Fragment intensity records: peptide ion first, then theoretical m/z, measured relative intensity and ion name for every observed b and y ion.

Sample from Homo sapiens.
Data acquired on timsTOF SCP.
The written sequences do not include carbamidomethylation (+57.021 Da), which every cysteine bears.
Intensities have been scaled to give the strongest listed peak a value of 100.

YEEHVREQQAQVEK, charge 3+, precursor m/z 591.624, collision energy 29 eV
```text
293.113;44.02 = b2+
375.224;20.85 = y3+
422.156;25.88 = b3+
503.282;43.24 = y4+
558.294;66.80 = y9++
559.215;25.10 = b4+
607.828;8.88 = y10++
658.283;34.74 = b5+
676.357;43.24 = y11++
699.823;50.59 = b11++
702.378;20.85 = y6+
740.879;100.00 = y12++
749.358;28.17 = b12++
805.400;33.20 = y13++
813.879;34.38 = b13++
814.384;45.56 = b6+
830.437;27.03 = y7+
```

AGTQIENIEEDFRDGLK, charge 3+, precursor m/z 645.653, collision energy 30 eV
```text
230.114;31.52 = b3+
260.197;32.03 = y2+
317.218;32.52 = y3+
358.172;45.31 = b4+
368.211;54.20 = y6++
432.245;35.47 = y4+
471.256;73.39 = b5+
490.246;63.04 = y8++
554.767;69.97 = y9++
588.346;27.10 = y5+
600.299;49.27 = b6+
611.309;60.11 = y10++
668.331;34.99 = y11++
732.852;100.00 = y12++
735.415;21.68 = y6+
789.394;75.88 = y13++
850.442;32.03 = y7+
853.423;44.82 = y14++
903.947;23.65 = y15++
932.458;27.59 = y16++
1108.527;30.05 = y9+
```

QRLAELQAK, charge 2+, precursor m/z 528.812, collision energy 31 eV
```text
285.167;37.38 = b2+
346.208;47.58 = y3+
459.293;38.35 = y4+
469.288;29.13 = b4+
588.335;29.61 = y5+
598.331;57.28 = b5+
659.372;49.51 = y6+
711.415;100.00 = b6+
772.456;33.01 = y7+
839.473;61.67 = b7+
910.510;25.73 = b8+
```

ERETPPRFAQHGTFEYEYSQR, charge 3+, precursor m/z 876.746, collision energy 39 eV
```text
390.210;14.69 = y3+
553.273;14.38 = y4+
640.283;20.56 = y10++
682.315;14.06 = y5+
708.813;24.27 = y11++
845.379;10.82 = y6+
881.895;100.00 = y14++
959.945;13.13 = y15++
974.421;14.22 = y7+
1038.482;13.45 = b17++
1121.490;3.71 = y8+
1222.537;8.50 = y9+
1279.559;8.97 = y10+
1416.618;9.89 = y11+
```

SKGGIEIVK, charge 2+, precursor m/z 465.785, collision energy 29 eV
```text
359.265;76.61 = y3+
443.261;86.18 = b5+
488.308;80.86 = y4+
572.304;93.60 = b6+
601.392;62.74 = y5+
658.413;65.97 = y6+
685.388;84.03 = b7+
715.435;100.00 = y7+
784.456;95.75 = b8+
```

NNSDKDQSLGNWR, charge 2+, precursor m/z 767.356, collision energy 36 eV
```text
475.241;52.88 = y3+
532.263;100.00 = y4+
645.347;74.37 = y5+
674.274;7.44 = b6+
732.379;77.69 = y6+
860.437;87.60 = y7+
889.365;67.77 = b8+
975.464;83.45 = y8+
1103.559;19.84 = y9+
```

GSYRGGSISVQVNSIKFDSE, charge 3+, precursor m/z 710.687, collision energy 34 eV
```text
350.119;62.65 = y3+
433.212;66.02 = b9++
546.775;100.00 = b11++
625.283;38.67 = y5+
665.300;32.67 = b7+
738.367;16.00 = y6+
778.384;32.01 = b8+
825.399;20.67 = y7+
865.416;42.68 = b9+
939.442;51.32 = y8+
964.485;19.34 = b10+
1092.543;46.66 = b11+
```